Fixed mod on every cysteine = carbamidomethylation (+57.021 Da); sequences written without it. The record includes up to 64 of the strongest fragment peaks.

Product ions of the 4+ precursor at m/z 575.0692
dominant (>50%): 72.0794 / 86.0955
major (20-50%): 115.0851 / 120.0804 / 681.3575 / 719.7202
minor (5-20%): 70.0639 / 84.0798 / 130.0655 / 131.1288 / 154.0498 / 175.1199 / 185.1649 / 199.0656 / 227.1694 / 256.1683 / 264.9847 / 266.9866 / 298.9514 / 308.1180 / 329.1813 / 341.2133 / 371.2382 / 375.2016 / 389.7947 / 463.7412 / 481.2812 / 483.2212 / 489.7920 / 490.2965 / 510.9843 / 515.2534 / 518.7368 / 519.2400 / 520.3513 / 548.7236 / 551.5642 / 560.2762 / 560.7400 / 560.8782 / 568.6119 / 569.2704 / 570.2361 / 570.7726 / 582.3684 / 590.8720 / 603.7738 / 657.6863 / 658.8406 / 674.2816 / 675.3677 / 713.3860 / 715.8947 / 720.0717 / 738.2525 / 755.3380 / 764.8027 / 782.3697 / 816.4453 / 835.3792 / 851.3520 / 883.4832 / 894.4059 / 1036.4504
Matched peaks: none made
Suggested sequence: none found
Measured neutral mass: 2296.248 Da

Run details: The specimen is from Haloferax mediterranei ATCC 33500. Recorded for this sample: strain: R-4 (ATCC 33500); material: membrane fraction (detergent micelles); genotype: wild type; treatment: anaerobic with 50 mM nitrate (denitrifying); time: 6 days anaerobic incubation; medium: 20% salt water with 0.5% yeast extract; extract: Triton X-100 solubilised membrane proteins; method: reversed-phase peptide LC, positive ESI QTOF, Auto MS/MS. Enzyme used for proteolysis: trypsin. Peptide fragmentation: CID.